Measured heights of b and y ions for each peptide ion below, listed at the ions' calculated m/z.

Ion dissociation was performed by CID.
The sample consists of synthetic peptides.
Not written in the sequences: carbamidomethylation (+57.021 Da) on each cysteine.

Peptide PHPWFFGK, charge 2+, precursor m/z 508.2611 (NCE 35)
```
235.119	53 b(2)
459.735	9 y(7)++
498.271	1 y(4)
781.403	100 y(6)
```

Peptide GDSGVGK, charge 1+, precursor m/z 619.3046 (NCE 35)
```
204.134	7 y(2)
260.088	1 b(3)
303.203	4 y(3)
317.109	2 b(4)
360.224	4 y(4)
416.178	12 b(5)
447.256	100 y(5)
473.199	5 b(6)
562.283	1 y(6)
```

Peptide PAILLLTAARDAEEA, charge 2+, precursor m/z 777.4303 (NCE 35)
```
282.181	4 b(3)
348.140	4 y(3)
395.265	8 b(4)
419.177	1 y(4)
508.349	17 b(5)
510.832	2 b(10)++
523.759	1 y(10)++
534.204	4 y(5)
568.345	9 b(11)++
603.864	12 b(12)++
621.433	23 b(6)
636.843	1 y(12)++
668.385	67 b(13)++
690.305	23 y(6)
722.481	14 b(7)
728.904	2 y(14)++
732.906	100 b(14)++
761.342	29 y(7)
793.518	6 b(8)
832.380	23 y(8)
864.555	12 b(9)
933.427	29 y(9)
1020.656	27 b(10)
1046.511	21 y(10)
1135.683	7 b(11)
1159.595	10 y(11)
1206.720	30 b(12)
1272.679	3 y(12)
1335.763	37 b(13)
1385.763	1 y(13)
```

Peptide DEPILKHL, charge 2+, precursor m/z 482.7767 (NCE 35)
```
245.077	13 b(2)
269.161	7 y(2)
342.130	2 b(3)
348.700	1 b(6)++
360.742	100 y(6)++
397.256	4 y(3)
417.229	9 b(7)++
425.263	19 y(7)++
455.214	4 b(4)
510.340	8 y(4)
568.298	3 b(5)
623.424	3 y(5)
720.477	33 y(6)
833.452	2 b(7)
```

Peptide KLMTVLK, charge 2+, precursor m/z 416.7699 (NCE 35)
```
147.113	11 y(1)
242.186	6 b(2)
260.197	6 y(2)
359.265	2 y(3)
373.227	2 b(3)
460.313	7 y(4)
573.343	8 b(5)
591.353	56 y(5)
686.427	27 b(6)
704.438	100 y(6)
```

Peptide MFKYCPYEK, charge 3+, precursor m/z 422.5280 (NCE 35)
```
268.639	3 y(4)++
276.155	3 y(2)
279.116	2 b(2)
285.641	2 b(4)++
365.656	4 b(5)++
407.211	73 b(3)
414.183	2 b(6)++
439.219	1 y(3)
494.234	18 y(7)++
536.271	11 y(4)
560.236	2 b(8)++
567.768	100 y(8)++
570.274	3 b(4)
696.302	1 y(5)
859.365	6 y(6)
```

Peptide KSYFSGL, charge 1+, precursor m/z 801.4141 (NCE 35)
```
276.155	19 y(3)
379.198	28 b(3)
423.224	31 y(4)
526.266	100 b(4)
586.287	44 y(5)
613.298	100 b(5)
670.320	48 b(6)
673.319	45 y(6)
```

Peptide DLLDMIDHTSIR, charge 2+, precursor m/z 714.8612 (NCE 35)
```
229.118	14 b(2)
288.203	4 y(2)
342.202	12 b(3)
375.235	17 y(3)
421.230	5 y(7)++
457.229	28 b(4)
476.283	38 y(4)
477.223	11 b(8)++
486.750	24 y(8)++
527.747	1 b(9)++
544.264	39 y(9)++
571.263	4 b(10)++
588.270	35 b(5)
600.806	88 y(10)++
613.342	75 y(5)
657.348	60 y(11)++
701.354	14 b(6)
728.369	100 y(6)
816.381	7 b(7)
841.453	81 y(7)
953.440	19 b(8)
972.493	51 y(8)
1054.487	14 b(9)
1087.520	67 y(9)
1141.519	4 b(10)
1200.604	13 y(10)
1254.604	8 b(11)
```

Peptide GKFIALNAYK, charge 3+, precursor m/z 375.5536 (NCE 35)
```
147.113	6 y(1)
186.124	7 b(2)
191.110	2 y(3)++
248.132	29 y(4)++
259.160	23 b(5)++
304.674	42 y(5)++
310.176	14 y(2)
315.702	80 b(6)++
333.192	2 b(3)
340.192	38 y(6)++
381.213	19 y(3)
396.734	2 y(7)++
408.242	10 b(8)++
446.276	21 b(4)
470.269	8 y(8)++
489.774	4 b(9)++
495.256	100 y(4)
517.313	38 b(5)
608.340	26 y(5)
630.397	14 b(6)
679.377	5 y(6)
```

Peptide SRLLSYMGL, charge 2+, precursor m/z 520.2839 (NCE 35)
```
189.123	31 y(2)
244.140	7 b(2)
320.164	25 y(3)
357.224	6 b(3)
426.226	3 b(7)++
470.309	63 b(4)
483.227	16 y(4)
557.341	27 b(5)
570.259	32 y(5)
683.343	13 y(6)
720.404	45 b(6)
796.427	12 y(7)
851.444	100 b(7)
908.466	35 b(8)
```

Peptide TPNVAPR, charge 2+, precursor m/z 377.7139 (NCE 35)
```
175.119	4 y(1)
199.108	32 b(2)
272.172	11 y(2)
278.664	65 y(5)++
313.151	4 b(3)
327.190	100 y(6)++
343.209	74 y(3)
412.219	20 b(4)
442.277	18 y(4)
483.256	3 b(5)
556.320	81 y(5)
653.373	2 y(6)
```

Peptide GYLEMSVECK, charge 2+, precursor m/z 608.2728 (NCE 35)
```
221.092	24 b(2)
307.143	37 y(2)
334.176	36 b(3)
377.167	3 y(6)++
436.186	74 y(3)
441.688	4 y(7)++
463.219	51 b(4)
498.230	69 y(8)++
535.254	44 y(4)
579.762	52 y(9)++
594.259	61 b(5)
622.286	95 y(5)
681.291	28 b(6)
753.327	100 y(6)
780.360	31 b(7)
882.370	99 y(7)
909.402	27 b(8)
995.454	44 y(8)
1069.433	22 b(9)
```